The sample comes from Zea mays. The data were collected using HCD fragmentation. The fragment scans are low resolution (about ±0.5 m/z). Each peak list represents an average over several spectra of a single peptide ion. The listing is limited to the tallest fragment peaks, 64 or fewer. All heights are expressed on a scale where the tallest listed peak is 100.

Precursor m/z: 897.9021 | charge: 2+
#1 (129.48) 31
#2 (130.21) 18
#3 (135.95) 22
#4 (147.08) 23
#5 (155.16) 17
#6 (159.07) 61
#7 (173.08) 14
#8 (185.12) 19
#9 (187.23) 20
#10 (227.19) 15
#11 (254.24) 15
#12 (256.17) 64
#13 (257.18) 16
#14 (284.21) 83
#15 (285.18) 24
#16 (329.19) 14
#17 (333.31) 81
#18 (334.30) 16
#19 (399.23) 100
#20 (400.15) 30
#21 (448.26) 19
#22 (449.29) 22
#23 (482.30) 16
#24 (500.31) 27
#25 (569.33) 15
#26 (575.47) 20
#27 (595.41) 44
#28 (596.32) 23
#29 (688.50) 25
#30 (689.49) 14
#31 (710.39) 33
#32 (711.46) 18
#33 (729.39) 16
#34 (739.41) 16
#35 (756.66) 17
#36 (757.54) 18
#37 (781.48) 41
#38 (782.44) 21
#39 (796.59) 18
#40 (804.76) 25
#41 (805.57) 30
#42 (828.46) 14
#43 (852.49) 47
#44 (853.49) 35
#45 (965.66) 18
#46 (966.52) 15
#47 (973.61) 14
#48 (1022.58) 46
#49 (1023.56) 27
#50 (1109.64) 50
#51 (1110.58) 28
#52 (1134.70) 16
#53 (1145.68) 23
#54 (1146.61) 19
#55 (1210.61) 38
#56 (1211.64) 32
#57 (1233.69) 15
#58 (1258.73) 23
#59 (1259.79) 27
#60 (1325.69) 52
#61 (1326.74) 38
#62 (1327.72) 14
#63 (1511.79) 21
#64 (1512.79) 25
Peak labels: 147.08 is y1; 333.31 is y2; 448.26 is y3; 595.41 is y4; 710.39 is y5; 781.48 is y6; 852.49 is y7; 965.66 is y8; 1022.58 is y9; 1109.64 is y10; 1210.61 is y11; 1325.69 is y12; 1511.79 is y13; 756.66 is y13(2+); 187.23 is b2; 284.21 is b3; 130.21 is y1-NH3; 256.17 is a3; 711.46 is y5 iso1; 782.44 is y6 iso1; 1023.56 is y9 iso1; 1110.58 is y10 iso1; 1211.64 is y11 iso1; 1326.74 is y12 iso1
ID: DAPWDTSGLAADFDWK (99%)
PTMs: none
Monoisotopic mass: 1793.7897 Da
Intensity explained: 49%
Stretches of unproven order: D1-A2